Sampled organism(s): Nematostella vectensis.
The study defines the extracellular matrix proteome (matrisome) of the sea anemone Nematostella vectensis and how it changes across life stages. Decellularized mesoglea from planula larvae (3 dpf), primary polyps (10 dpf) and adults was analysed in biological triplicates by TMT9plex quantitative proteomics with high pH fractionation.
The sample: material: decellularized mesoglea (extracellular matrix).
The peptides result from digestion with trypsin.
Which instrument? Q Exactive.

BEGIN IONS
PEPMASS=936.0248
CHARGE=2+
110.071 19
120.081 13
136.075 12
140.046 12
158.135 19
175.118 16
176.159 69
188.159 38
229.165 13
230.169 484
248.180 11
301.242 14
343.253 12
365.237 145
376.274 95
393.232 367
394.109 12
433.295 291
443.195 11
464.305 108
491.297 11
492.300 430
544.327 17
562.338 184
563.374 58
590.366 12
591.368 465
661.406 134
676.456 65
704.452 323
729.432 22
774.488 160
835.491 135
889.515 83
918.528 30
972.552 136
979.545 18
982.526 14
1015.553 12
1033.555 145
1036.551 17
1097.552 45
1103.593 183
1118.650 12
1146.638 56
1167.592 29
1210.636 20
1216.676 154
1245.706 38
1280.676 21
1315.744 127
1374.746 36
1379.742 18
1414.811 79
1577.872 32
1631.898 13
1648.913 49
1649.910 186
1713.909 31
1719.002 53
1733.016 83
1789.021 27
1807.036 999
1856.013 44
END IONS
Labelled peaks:
Y immonium	136.075
cleaved tag	230.169
a1	365.237
y1	376.274
b1	393.232
int(MM(+15.99)D)	394.109
y2	433.295
a2	464.305
b2	492.300
y3-H2O	544.327
y3	562.338
a3	563.374
b3	591.368
y4	661.406
a4	676.456
b4	704.452
y5	774.488
b5	835.491
y6	889.515
b6-CH4SO	918.528
y7-CH4SO	972.552
b6	982.526
b7-CH4SO	1033.555
y7	1036.551
b7	1097.552
y8-CH4SO	1103.593
b8-CH4SO	1146.638
y8	1167.592
b8	1210.636
y9-CH4SO	1216.676
b9-CH4SO	1245.706
y9	1280.676
y10-CH4SO	1315.744
b10-CH4SO	1374.746
y10	1379.742
y11-CH4SO	1414.811
Potential peptides:
1) (+229.16)-YVVIMM(+15.99)DIVEGK(+229.16): 99%
Error: +0.0 ppm
Intensity explained: 72%
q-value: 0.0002
Protein: Protein kinase domain-containing protein (NEMVEDRAFT_v1g205307, A7S1E1)
Organism: Nematostella vectensis
Observed mass: 1870.035 Da
Stretches of unproven order: none